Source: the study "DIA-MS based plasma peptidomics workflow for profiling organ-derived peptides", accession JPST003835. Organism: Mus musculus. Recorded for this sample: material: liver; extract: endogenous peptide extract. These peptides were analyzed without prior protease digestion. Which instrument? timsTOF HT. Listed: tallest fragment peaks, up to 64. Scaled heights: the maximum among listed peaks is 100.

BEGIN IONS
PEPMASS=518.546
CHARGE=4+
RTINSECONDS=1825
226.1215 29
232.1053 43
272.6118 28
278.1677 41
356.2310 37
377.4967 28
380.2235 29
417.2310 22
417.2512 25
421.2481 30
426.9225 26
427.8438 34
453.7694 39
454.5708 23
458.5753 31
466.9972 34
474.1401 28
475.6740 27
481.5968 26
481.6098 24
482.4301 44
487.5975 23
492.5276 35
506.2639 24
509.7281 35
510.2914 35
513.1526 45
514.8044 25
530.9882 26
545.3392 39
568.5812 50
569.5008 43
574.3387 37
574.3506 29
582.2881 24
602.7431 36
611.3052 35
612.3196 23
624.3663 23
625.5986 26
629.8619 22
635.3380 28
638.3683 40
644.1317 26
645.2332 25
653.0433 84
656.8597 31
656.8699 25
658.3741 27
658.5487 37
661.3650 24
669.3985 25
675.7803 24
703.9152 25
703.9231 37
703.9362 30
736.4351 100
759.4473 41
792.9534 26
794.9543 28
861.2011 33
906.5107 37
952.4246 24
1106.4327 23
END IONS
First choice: NKELDPVQKLFVDKIRE (high)
Bonds covered: 9 of 16
Observed mass: 2070.155 Da
Assigned peaks:
y3 +IRE 417.2512
y4 +K 545.3392
y6 +VD 759.4473
y6²⁺ 380.2235
y7 +F 906.5107
y8²⁺ +L 510.2914
y9²⁺ +K 574.3506
y10²⁺ +Q 638.3683
y12²⁺ +PV 736.4351
y16³⁺ 653.0433
b11²⁺ 656.8699
y10-NH3²⁺ 629.8619
b2-NH3 226.1215
b5-H2O 582.2881
internal-VQK 356.2310